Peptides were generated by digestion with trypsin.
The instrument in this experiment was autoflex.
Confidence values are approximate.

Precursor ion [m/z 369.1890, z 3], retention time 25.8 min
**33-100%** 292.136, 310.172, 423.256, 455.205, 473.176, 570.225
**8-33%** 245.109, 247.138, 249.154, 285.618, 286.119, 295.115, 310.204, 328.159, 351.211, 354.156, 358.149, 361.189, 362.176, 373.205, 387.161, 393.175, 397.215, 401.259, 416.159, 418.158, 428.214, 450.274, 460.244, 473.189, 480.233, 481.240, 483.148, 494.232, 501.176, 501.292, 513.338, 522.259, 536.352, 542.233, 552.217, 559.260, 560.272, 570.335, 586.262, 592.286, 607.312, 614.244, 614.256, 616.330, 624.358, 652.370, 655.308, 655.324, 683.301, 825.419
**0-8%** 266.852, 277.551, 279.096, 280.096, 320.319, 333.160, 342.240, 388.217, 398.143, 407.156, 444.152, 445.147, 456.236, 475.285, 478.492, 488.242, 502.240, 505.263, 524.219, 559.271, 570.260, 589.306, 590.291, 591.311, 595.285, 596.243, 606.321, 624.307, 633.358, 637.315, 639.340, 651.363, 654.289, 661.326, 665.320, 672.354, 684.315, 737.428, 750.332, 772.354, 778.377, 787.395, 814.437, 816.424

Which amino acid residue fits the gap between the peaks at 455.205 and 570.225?
They sit 115.020 apart, and that matches aspartate (D) (residue mass 115.027).

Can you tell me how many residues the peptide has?
The peptide is 9 residues long.

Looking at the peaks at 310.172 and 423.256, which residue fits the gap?
With a residue mass of 113.084, leucine or isoleucine (L/I) matches the gap of 113.084.

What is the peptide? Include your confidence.
PGHYDILYK
Assignment confidence: fairly confident, 95%

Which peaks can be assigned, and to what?
  285.618 b5++
  292.136 b3
  310.172 y2
  333.160 b6-H2O++
  358.149 int GHY
  423.256 y3
  455.205 b4
  473.176 int GHYD
  480.233 b8++
  505.263 int YDIL
  536.352 y4
  542.233 a5
  552.217 b5-H2O
  570.225 b5
  633.358 y5-H2O
  651.363 y5
  683.301 b6
  778.377 b7-H2O
  814.437 y6

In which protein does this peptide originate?
Ubiquitin thioesterase OTUB1 (OTUB1, Q96FW1), residues 263 to 271.

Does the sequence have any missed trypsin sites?
There are none.

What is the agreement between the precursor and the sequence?
Expected m/z 369.1941; deviation -13.7 ppm.

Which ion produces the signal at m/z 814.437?
mz=814.437; ion=y6; description=the last 6 residues (YDILYK), charge 1+